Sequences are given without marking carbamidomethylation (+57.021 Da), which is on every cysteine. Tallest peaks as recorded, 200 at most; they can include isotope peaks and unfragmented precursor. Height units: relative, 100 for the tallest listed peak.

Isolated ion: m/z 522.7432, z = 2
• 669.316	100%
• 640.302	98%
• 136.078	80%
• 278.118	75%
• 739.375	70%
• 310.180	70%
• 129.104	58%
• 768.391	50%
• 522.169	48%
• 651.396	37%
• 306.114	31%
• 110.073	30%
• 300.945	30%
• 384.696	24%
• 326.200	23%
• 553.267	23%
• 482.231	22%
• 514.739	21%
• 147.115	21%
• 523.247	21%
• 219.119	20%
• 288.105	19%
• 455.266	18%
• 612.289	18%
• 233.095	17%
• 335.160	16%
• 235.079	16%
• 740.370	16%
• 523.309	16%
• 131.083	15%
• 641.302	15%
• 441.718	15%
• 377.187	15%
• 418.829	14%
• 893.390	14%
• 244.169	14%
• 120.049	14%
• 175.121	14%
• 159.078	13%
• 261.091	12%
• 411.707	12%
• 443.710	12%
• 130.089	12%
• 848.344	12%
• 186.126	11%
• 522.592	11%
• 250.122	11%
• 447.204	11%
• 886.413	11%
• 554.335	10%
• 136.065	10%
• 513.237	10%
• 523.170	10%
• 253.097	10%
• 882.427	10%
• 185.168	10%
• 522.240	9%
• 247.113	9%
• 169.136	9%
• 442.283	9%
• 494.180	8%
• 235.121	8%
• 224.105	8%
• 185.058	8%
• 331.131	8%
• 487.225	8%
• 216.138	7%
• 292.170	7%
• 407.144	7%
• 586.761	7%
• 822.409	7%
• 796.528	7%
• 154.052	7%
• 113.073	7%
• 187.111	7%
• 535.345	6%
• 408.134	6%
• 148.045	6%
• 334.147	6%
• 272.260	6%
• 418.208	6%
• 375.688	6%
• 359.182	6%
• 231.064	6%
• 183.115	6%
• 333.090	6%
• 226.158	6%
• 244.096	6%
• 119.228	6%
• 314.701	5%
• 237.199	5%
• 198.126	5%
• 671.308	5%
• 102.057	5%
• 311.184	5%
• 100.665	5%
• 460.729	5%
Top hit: ASM(ox)VSAGDYK, probability 99%
Chemical formula: C43H69N11O17S | Theoretical neutral mass: 1043.4594 Da | Bond coverage: 8 of 9 | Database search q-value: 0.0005 | Protein match: Large ribosomal subunit protein bL35 (rpmI, A0A2R7ZZ79) | Protein positions: 47-56 | Measured neutral mass: 1043.472 Da | Stretches of unproven order: G7-D8
Peak assignments: 129.104 y1-H2O; 130.089 y1-NH3; 131.083 a2; 136.078 imm(Y); 147.115 y1; 159.078 b2; 244.096 internal AGD; 278.118 a3; 288.105 b3-H2O; 292.170 y2-H2O; 306.114 b3; 310.180 y2; 311.184 y2 M+1; 331.131 internal SAGD; 334.147 internal SM(ox)V; 411.707 y8-CH4SO²⁺; 443.710 y8²⁺; 482.231 y4; 487.225 y9²⁺; 553.267 y5; 640.302 y6; 641.302 y6 M+1; 671.308 b8-CH4SO; 739.375 y7; 822.409 y8-CH4SO; 886.413 y8

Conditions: The sample: material: bacterial cells; medium: meat simulation medium; time: exponential growth phase. Digestion was done with trypsin. Mass spectrometer Q Exactive HF-X, fragmentation HCD.